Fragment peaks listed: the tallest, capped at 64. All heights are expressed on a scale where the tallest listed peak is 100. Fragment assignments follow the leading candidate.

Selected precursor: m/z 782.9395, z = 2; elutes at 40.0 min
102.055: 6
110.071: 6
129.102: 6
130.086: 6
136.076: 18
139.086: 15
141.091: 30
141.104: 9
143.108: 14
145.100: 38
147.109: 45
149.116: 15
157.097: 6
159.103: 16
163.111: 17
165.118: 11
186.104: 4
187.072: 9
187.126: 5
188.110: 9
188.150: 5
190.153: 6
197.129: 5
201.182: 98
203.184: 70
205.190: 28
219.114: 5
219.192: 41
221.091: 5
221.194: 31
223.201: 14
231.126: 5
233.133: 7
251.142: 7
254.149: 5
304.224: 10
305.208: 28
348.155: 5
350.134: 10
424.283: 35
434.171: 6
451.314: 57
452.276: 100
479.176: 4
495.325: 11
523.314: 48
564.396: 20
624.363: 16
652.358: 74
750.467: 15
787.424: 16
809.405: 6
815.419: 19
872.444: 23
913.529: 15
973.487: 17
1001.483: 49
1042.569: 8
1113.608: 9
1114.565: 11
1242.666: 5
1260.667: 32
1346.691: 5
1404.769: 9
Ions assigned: 451.31 (y1) | 564.40 (y2) | 750.47 (y4) | 913.53 (y5) | 1042.57 (y6) | 1113.61 (y7) | 452.28 (b1) | 523.31 (b2) | 652.36 (b3) | 815.42 (b4) | 872.44 (b5) | 1001.48 (b6) | 1114.57 (b7) | 424.28 (a1) | 495.33 (a2) | 624.36 (a3) | 787.42 (a4) | 973.49 (a6) | 187.07 (int GE) | 221.09 (int YG) | 350.13 (int EYG) | 479.18 (int EYGE) | 102.06 (E immonium) | 136.08 (Y immonium)
Top candidate: (+304.21)-FAEYGEIK(+304.21) (prob. 99%)
Precursor error: -7.3 ppm; Bonds covered: 7 of 7

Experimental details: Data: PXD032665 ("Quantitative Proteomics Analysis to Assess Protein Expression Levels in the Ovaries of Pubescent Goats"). Derived from Capra hircus. The sample: strain: Anhui white goat; material: ovary; itraq mix: prepubertal and pubertal ovaries. The peptides come from proteins digested with trypsin. The experiment used Q Exactive HF as its mass spectrometer.